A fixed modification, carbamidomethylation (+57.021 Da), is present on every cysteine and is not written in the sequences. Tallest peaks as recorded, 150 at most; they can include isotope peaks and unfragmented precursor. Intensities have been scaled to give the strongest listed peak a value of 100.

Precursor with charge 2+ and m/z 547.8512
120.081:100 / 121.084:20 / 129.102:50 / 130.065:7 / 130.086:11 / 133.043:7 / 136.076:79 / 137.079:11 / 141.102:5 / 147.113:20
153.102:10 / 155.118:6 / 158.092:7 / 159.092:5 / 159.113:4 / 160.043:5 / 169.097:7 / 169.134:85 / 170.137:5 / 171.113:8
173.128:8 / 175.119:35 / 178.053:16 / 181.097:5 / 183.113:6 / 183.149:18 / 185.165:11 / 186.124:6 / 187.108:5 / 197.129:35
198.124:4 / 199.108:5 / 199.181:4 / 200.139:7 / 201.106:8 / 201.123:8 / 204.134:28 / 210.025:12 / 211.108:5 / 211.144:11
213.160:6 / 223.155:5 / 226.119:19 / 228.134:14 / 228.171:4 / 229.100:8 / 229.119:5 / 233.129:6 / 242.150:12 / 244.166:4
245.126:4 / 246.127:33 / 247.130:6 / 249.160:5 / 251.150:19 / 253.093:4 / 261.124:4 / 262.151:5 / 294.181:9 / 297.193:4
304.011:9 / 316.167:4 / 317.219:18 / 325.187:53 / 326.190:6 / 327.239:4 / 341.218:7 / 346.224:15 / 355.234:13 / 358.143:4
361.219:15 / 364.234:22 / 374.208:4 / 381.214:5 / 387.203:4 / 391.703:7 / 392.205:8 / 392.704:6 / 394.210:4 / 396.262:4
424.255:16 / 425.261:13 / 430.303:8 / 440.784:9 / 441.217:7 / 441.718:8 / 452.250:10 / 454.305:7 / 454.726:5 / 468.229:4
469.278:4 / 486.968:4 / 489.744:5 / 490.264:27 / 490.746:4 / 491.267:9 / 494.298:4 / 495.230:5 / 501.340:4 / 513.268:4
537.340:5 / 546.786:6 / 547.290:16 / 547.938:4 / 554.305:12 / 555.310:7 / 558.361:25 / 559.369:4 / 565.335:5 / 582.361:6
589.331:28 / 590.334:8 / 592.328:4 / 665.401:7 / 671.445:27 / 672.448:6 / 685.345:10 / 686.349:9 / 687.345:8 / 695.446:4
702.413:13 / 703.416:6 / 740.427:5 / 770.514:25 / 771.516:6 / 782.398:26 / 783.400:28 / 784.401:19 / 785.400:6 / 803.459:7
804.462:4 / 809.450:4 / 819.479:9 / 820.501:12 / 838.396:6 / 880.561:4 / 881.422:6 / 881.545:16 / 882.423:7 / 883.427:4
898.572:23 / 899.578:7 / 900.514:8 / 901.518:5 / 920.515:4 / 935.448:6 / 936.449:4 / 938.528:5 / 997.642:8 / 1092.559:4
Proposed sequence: PVQVIGALIGK
P(correct): 0.99
Close rivals: -
PTMs: none
Molecular formula: C51H91N13O13
Theoretical neutral mass: 1093.6859 Da
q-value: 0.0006
Source protein: COP9 signalosome complex subunit 6 (COPS6, Q7L5N1)
Species: Homo sapiens
Order taken from the database: none
Annotation: 129.102 y1-H2O; 130.086 y1-NH3; 147.113 y1; 169.134 a2; 170.137 a2 isotope; 186.124 y2-H2O; 187.108 y2-NH3; 197.129 b2; 204.134 y2; 242.150 int. IGA; 297.193 a3; 317.219 y3; 325.187 b3; 326.190 b3 isotope; 341.218 int. QVI; 355.234 int. IGAL; 396.262 a4; 424.255 b4; 430.303 y4; 501.340 y5; 537.340 b5; 558.361 y6; 559.369 y6 isotope; 665.401 b7; 671.445 y7; 672.448 y7 isotope; 770.514 y8; 771.516 y8 isotope; 881.545 y9-NH3; 898.572 y9; 899.578 y9 isotope; 997.642 y10

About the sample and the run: Sample: Homo sapiens. The sample: material: oocyte (single cell); time: germinal vesicle stage; treatment: none (immature). Protein cleavage by trypsin. For these measurements the instrument was Q Exactive HF and fragmentation was done by HCD.